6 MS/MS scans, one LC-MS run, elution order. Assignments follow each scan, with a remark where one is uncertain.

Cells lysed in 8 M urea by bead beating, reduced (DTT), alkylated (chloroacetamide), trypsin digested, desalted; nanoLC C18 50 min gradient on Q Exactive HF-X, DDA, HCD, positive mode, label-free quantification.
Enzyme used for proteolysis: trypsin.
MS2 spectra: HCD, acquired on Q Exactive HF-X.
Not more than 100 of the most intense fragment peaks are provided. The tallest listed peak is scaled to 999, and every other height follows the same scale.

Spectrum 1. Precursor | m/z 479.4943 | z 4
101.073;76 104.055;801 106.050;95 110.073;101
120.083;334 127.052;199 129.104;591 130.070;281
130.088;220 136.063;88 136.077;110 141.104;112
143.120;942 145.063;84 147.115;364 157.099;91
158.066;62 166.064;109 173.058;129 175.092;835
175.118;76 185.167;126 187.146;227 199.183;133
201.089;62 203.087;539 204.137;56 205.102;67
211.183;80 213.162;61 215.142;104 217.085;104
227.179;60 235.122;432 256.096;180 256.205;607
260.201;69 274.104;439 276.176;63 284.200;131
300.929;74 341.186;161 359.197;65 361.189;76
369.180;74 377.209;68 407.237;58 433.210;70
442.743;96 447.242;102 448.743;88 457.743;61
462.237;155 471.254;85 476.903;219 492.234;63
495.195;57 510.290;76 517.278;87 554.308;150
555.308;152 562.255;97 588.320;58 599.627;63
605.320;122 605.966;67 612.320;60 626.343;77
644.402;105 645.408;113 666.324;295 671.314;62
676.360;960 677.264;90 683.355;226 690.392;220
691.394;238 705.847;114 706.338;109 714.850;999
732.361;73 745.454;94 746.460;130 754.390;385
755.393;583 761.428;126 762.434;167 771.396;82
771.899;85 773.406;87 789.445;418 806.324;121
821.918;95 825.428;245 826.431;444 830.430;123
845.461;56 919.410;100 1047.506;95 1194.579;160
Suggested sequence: VGDTLPHFKLEDENGDK selected as M+1, firm, 99%
Calculated mass: 1912.9167 Da
Protein match: Thiol peroxidase (tpx, A0ABS7V264)
Location: 19-35
Ions assigned:
110.073,immonium H
120.083,immonium F
129.104,a2
130.088,y1-NH3
147.115,y1
157.099,b2
256.096,int(GDT-H2O)
274.104,int(GDT)
433.210,y4
476.903,y12+++
510.290,int(PHFK)
562.255,y5
666.324,y11++
705.847,y12-H2O++
706.338,y12-NH3++
714.850,y12++
771.396,y13++
771.899,y13++ M+1
806.324,y7
821.918,y14++
919.410,y8
1047.506,y9
1194.579,y10

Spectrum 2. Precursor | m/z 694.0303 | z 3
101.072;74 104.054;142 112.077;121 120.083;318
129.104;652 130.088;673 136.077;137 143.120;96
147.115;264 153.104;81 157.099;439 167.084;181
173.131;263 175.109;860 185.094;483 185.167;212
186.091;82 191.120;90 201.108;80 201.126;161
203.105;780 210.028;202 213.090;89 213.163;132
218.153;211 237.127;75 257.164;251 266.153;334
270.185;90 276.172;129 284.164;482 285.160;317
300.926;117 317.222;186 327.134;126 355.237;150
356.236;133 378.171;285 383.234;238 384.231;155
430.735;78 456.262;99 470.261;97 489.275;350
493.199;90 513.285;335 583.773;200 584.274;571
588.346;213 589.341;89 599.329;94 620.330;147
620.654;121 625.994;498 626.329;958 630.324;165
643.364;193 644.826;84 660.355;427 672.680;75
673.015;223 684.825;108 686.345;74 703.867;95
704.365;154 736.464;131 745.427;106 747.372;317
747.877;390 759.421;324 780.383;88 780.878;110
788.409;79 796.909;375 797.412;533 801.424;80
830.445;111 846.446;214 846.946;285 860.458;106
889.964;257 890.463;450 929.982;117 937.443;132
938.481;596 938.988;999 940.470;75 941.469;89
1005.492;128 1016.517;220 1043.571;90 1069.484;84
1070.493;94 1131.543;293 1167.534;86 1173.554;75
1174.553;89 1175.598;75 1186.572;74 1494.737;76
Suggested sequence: TTPSVVSFKN[Deamidated]GENQVGDVAK selected as M+2, good, 90%
Calculated mass: 2077.0328 Da
Ions assigned:
101.072,immonium Q
120.083,immonium F
129.104,y1-H2O
130.088,y1-NH3
147.115,y1
175.109,a2
185.094,b2-H2O
201.126,y2-NH3
203.105,b2
218.153,y2
266.153,int(PSV-H2O)
284.164,int(PSV)
285.160,int(QVG)
317.222,y3
383.234,int(PSVV)
489.275,y5
588.346,y6
625.994,y18+++
626.329,y18+++ M+1
630.324,y12++
703.867,y13++
704.365,y13++ M+1
747.372,y14++
747.877,y14++ M+1
796.909,y15++
797.412,y15++ M+1
801.424,b8-H2O
830.445,y8
846.446,y16++
846.946,y16++ M+1
889.964,y17++
890.463,y17++ M+1
929.982,y18-NH3++
938.481,y18++
938.988,y18++ M+1
1016.517,y10
1131.543,y11

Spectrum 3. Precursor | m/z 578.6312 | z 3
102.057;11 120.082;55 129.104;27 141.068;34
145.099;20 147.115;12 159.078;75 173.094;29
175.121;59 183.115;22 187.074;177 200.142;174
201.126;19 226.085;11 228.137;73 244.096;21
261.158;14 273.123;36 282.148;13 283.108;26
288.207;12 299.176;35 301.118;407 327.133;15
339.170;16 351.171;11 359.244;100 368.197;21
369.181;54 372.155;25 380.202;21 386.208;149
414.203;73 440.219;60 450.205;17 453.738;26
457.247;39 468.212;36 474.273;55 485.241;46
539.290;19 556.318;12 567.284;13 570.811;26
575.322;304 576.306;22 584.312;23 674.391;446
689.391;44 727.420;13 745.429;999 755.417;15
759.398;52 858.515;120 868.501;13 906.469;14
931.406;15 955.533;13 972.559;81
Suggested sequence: MKENAENNILSDINK selected as M+1, fair, 80%
Ions assigned:
102.057,immonium E
129.104,y1-H2O
147.115,y1
261.158,y2
576.306,y5
689.391,y6
931.406,b8

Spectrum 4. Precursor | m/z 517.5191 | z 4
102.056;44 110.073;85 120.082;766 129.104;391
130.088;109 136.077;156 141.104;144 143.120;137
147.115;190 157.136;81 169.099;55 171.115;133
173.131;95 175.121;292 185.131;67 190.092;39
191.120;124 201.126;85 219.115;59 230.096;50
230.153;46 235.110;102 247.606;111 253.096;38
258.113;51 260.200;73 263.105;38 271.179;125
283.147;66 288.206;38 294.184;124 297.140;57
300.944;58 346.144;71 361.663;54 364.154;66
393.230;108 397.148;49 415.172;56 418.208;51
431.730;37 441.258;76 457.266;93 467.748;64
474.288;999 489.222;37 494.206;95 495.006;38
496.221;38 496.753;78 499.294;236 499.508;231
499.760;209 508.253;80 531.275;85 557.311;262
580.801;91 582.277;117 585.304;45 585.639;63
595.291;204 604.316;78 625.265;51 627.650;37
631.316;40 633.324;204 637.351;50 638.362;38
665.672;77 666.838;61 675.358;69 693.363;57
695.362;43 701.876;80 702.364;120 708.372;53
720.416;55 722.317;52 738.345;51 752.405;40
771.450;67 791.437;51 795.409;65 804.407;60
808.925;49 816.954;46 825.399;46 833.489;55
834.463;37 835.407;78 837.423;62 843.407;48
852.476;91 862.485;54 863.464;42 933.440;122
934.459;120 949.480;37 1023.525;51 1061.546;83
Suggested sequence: APSGHDVELVKEEAYFFK selected as M+1, firm, 99%
Calculated mass: 2065.0157 Da
Ions assigned:
102.056,immonium E
110.073,immonium H
120.082,immonium F
129.104,y1-H2O
130.088,y1-NH3
136.077,immonium Y
141.104,a2
147.115,y1
169.099,b2
294.184,y2
346.144,int(EAY-H2O)
364.154,int(EAY)
441.258,y3
494.206,int(PSGHD)
499.508,y17++++
499.760,y17++++ M+1
531.275,y8++
585.304,y14+++
585.639,y14+++ M+1
604.316,y4
633.324,y16+++
637.351,y10++
665.672,y17+++
675.358,y5
693.363,y11-NH3++
701.876,y11++
804.407,y6
808.925,y13++
933.440,y7
949.480,y16++
1061.546,y8

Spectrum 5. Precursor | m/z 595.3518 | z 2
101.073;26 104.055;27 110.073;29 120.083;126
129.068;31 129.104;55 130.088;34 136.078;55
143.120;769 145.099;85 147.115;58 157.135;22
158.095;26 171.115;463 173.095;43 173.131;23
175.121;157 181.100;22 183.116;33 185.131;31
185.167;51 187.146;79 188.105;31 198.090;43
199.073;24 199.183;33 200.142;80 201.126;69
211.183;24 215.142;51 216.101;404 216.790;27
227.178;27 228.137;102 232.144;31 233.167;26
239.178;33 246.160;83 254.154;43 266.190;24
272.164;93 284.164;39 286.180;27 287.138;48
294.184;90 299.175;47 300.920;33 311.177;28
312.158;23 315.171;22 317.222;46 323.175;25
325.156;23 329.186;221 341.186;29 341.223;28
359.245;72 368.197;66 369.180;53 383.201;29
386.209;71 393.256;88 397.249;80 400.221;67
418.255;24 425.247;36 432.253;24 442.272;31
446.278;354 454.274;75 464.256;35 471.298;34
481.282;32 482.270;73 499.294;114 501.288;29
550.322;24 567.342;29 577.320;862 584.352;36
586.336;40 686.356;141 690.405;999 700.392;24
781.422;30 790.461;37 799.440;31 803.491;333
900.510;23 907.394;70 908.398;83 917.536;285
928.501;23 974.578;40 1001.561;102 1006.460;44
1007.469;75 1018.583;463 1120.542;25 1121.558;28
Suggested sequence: AVTNLLMSIAR selected as M+1, firm, 99%
Calculated mass: 1187.6696 Da
Protein match: DNA ligase (ligA, A0AB35G0Y7)
Location: 498-508
Ions assigned:
104.055,immonium M
143.120,a2
157.135,int(IA-CO)
158.095,y1-NH3
171.115,b2
173.131,int(VT-CO)
175.121,y1
183.116,int(VT-H2O)
185.131,int(IA)
188.105,int(TN-CO)
198.090,int(TN-H2O)
199.183,int(LL-CO)
200.142,int(NL-CO)
201.126,int(VT)
216.101,int(TN)
227.178,int(LL)
228.137,int(NL)
246.160,y2
254.154,b3-H2O
272.164,b3
311.177,int(TNL-H2O)
315.171,int(VTN)
329.186,int(TNL)
341.223,int(NLL)
359.245,y3
368.197,b4-H2O
369.180,b4-NH3
386.209,b4
442.272,int(TNLL)
446.278,y4
471.298,a5
481.282,b5-H2O
482.270,b5-NH3
499.294,b5
501.288,y9-NH3++
550.322,y10-H2O++
577.320,y5
586.336,precursor-NH3++
690.405,y6
803.491,y7
900.510,y8-NH3
917.536,y8
1001.561,y9-NH3
1018.583,y9

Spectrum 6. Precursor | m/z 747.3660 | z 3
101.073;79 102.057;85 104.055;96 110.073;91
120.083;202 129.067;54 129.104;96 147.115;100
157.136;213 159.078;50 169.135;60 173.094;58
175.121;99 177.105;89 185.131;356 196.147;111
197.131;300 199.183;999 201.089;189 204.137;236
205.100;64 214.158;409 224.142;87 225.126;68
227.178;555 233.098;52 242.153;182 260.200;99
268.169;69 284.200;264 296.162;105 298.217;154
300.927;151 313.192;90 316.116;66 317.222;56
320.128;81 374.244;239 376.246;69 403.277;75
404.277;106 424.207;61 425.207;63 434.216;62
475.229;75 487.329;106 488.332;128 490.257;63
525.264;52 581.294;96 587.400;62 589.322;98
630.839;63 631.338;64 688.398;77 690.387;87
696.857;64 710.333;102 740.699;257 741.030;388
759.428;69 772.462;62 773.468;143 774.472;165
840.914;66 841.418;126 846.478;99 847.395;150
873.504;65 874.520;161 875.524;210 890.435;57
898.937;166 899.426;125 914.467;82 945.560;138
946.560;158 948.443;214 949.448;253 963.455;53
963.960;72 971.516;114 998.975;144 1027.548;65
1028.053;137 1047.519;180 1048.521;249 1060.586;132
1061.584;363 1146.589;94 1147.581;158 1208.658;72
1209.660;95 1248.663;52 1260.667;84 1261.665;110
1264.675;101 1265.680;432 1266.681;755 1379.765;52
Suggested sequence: DLAKEGMTM[Oxidation]VVVTHEMGFAR selected as M+2, fair, 70% / DLAKEGM[Oxidation]TMVVVTHEMGFAR selected as M+2, speculative, 15%
Too few site-determining ions to place the modification firmly.
Protein match: Amino acid ABC transporter ATP-binding protein (artR, A0A1D2K1V2)
Location: 183-202
Ions assigned (top candidate):
102.057,immonium E
104.055,immonium M
110.073,immonium H
120.083,immonium F
175.121,y1
424.207,y7++
581.294,y5
696.857,y12++
710.333,y6
740.699,precursor-H2O+++
741.030,precursor-NH3+++
847.395,y7
948.443,y8
949.448,y8 M+1
1047.519,y9
1048.521,y9 M+1
1146.589,y10